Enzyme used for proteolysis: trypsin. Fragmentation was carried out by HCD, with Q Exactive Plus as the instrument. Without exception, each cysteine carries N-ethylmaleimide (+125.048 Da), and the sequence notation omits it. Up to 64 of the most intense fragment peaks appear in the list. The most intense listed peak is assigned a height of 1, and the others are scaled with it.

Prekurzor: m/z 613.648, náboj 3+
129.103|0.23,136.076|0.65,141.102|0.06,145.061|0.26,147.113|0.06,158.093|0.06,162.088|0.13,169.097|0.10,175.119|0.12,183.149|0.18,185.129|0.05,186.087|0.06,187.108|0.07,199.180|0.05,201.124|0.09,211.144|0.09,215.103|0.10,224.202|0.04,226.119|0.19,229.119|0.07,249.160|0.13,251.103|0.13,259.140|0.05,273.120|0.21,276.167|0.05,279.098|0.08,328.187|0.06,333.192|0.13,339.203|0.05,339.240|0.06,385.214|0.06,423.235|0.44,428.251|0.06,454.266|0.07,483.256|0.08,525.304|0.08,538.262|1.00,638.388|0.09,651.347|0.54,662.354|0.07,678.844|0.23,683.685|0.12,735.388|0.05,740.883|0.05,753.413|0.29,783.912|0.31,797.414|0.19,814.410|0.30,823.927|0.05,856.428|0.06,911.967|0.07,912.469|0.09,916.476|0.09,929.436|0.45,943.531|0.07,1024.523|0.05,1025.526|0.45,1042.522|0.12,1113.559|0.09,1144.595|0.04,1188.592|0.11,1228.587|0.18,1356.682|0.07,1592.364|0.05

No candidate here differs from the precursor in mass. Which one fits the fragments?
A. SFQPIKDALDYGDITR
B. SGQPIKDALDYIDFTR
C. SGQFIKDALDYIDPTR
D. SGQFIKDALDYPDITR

Chosen: B (SGQPIKDALDYIDFTR). Count the b and y ions that match: 2 for A, 20 for B, 5 for C and 5 for D.

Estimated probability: 99%
Fragment ions: 136.076: imm(Y), 145.061: b2, 158.093: y1-NH3, 175.119: y1, 183.149: internal PI-CO, 185.129: internal AL, 186.087: internal GQ, 201.124: internal LD-CO, 211.144: internal PI, 226.119: internal QP, 229.119: internal LD, 251.103: internal DY-CO, 259.140: y2-NH3, 273.120: b3, 276.167: y2, 279.098: internal DY, 339.203: internal QPI, 339.240: internal PIK, 423.235: y3, 428.251: internal IKDA, 454.266: internal PIKD, 483.256: b5, 525.304: internal PIKDA, 538.262: y4, 638.388: internal PIKDAL, 651.347: y5, 678.844: y11++, 735.388: y12++, 783.912: y13++, 797.414: b8, 814.410: y6, 929.436: y7, 1025.526: b10, 1042.522: y8, 1113.559: y9, 1188.592: b11, 1228.587: y10, 1356.682: y11